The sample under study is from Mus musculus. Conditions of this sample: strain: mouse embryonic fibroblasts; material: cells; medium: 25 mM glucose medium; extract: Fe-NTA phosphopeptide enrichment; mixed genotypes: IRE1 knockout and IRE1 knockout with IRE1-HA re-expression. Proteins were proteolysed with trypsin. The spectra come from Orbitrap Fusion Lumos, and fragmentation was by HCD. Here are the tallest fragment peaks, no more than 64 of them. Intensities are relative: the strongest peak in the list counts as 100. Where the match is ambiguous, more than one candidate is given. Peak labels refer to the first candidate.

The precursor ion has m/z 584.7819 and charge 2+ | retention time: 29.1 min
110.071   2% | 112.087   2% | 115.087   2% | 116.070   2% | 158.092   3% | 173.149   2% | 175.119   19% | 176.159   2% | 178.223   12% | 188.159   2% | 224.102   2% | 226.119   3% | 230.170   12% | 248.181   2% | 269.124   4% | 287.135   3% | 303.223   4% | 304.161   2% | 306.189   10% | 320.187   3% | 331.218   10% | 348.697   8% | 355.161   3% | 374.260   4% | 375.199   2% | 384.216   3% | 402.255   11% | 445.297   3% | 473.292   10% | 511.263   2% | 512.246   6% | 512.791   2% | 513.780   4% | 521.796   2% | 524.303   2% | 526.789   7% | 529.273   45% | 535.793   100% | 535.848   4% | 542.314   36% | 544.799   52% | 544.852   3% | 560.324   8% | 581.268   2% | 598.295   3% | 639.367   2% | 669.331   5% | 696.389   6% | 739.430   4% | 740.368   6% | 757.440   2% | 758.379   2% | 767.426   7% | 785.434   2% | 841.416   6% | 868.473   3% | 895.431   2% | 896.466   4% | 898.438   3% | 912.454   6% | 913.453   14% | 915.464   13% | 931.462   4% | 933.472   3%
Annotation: 175.119: y1; 304.161: y2; 375.199: y3; 529.273: y5; 331.218: b1; 402.255: b2; 473.292: b3; 158.092: y1-NH3; 287.135: y2-NH3; 511.263: y5-H2O; 512.246: y5-NH3; 598.295: y6-H3PO4; 669.331: y7-H3PO4; 740.368: y8-H3PO4; 542.314: b4-H3PO4; 639.367: b5-H3PO4; 696.389: b6-H3PO4; 767.426: b7-H3PO4; 896.466: b8-H3PO4; 303.223: a1; 374.260: a2; 445.297: a3; 535.793: precursor-H3PO4++; 226.119: internal PGA; 355.161: internal PGAE; 112.087: imm. R-NH3; 230.170: intact tag
Peptide candidates: {"[TMT6plex]-TAAS[Phospho]PGAER": "99%"}
Modifications: a TMT 6/10/11-plex tag on the N-terminus and phosphorylation on S4
Elemental formula: C42[13C]4H79N13[15N]O19P
Calculated monoisotopic mass: 1167.5488 Da
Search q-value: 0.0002
Protein match: G patch domain-containing protein 8 (Gpatch8, A2A6A1)
Organism: Mus musculus
Measured neutral mass: 1167.549 Da
Residues whose order the peaks leave open: P5-G6